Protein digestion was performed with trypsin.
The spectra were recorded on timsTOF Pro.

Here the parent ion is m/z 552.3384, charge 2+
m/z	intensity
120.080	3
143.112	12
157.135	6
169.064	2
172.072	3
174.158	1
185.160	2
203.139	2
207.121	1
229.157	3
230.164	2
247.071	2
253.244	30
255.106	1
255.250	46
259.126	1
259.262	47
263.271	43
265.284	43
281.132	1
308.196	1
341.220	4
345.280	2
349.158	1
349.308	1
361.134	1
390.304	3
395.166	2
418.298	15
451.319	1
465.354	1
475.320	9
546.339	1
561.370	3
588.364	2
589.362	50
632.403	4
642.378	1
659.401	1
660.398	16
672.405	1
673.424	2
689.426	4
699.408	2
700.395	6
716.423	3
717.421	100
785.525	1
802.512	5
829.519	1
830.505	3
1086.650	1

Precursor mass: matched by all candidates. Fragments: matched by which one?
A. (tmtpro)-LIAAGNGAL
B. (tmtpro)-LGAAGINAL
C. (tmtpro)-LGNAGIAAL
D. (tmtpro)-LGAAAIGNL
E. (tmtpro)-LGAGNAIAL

C fits best.

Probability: 0.99
Peak identities: 172.072 (int GN) | 203.139 (y2) | 390.304 (a1) | 418.298 (b1) | 475.320 (b2) | 561.370 (a3) | 589.362 (b3) | 632.403 (a4) | 660.398 (b4) | 689.426 (a5) | 699.408 (b5-H2O) | 700.395 (b5-NH3) | 717.421 (b5) | 802.512 (a6) | 830.505 (b6)